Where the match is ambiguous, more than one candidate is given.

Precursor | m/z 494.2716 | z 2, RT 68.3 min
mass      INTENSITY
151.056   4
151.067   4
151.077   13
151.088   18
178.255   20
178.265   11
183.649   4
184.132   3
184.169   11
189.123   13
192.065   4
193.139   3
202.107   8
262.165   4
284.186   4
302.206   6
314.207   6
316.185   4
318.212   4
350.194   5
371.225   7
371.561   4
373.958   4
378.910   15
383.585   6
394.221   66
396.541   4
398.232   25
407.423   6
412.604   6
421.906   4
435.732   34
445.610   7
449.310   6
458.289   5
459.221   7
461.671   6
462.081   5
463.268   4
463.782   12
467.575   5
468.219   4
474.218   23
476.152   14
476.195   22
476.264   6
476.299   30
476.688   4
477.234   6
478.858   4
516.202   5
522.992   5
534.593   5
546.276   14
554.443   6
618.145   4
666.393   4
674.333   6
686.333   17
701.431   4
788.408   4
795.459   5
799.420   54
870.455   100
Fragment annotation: 189.123 -> y2; 302.206 -> y3; 314.207 -> b3; 546.276 -> y5; 674.333 -> y6; 686.333 -> b6; 799.420 -> b7; 870.455 -> b8
Peptide candidates: {"SLIQDEIAV": "99%"}
Elemental formula: C43H74N10O16; Calculated monoisotopic mass: 986.5284 Da; Matched intensity: 29%; Cleavages seen: 5 of 8; From protein: Microtubule-associated protein 2 (MAP2, P11137); Residues: 1159-1167; Organism: Homo sapiens; Neutral mass: 986.529 Da

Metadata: Sample from Homo sapiens. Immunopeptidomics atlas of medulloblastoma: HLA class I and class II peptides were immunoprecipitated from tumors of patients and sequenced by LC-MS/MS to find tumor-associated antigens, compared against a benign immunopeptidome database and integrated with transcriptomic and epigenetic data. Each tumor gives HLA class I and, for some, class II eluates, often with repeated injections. Experimental condition: material: brain tumor tissue; clinical group: medulloblastoma; extract: HLA class I immunoprecipitation (W6/32). Data were acquired on peptides that had not been treated with a protease. Spectra from Orbitrap Fusion Lumos, fragmentation method CID.